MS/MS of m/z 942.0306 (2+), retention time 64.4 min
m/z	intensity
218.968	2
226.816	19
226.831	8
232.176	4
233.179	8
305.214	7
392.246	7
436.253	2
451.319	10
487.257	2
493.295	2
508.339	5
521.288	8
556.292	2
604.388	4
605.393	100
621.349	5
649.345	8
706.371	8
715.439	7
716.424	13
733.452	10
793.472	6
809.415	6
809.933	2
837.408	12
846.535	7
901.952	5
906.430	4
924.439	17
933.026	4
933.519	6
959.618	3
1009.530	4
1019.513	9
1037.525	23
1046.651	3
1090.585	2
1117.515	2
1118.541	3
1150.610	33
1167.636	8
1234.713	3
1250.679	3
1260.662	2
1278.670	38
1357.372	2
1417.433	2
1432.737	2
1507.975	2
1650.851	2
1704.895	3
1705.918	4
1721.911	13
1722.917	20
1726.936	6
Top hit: (+304.21)-SEQGMSLLQPGK(+304.21)
Certainty: 0.99
Elemental formula: C69[13C]14H141N17[15N]4O25S | Calculated monoisotopic mass: 1882.0479 Da | Mass error: -0.7 ppm | Share of listed intensity explained: 74% | Cleavages seen: 11 of 11 | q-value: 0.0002 | Precursor neutral mass: 1882.047 Da
Peak annotations:
intact tag	305.214
b1	392.246
y1	451.319
a2	493.295
y2	508.339
b2	521.288
y3	605.393
a3	621.349
b3	649.345
b4	706.371
y4-H2O	715.439
y4-NH3	716.424
y4	733.452
a5	809.415
b5	837.408
y5	846.535
b6-H2O	906.430
b6	924.439
p-H2O²⁺	933.026
p-NH3²⁺	933.519
y6	959.618
a7	1009.530
b7-H2O	1019.513
b7	1037.525
y7	1046.651
b8	1150.610
y9	1234.713
a9	1250.679
b9-H2O	1260.662
b9	1278.670
b11	1432.737

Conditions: Cleaved with trypsin. For these measurements the instrument was Orbitrap Fusion Lumos.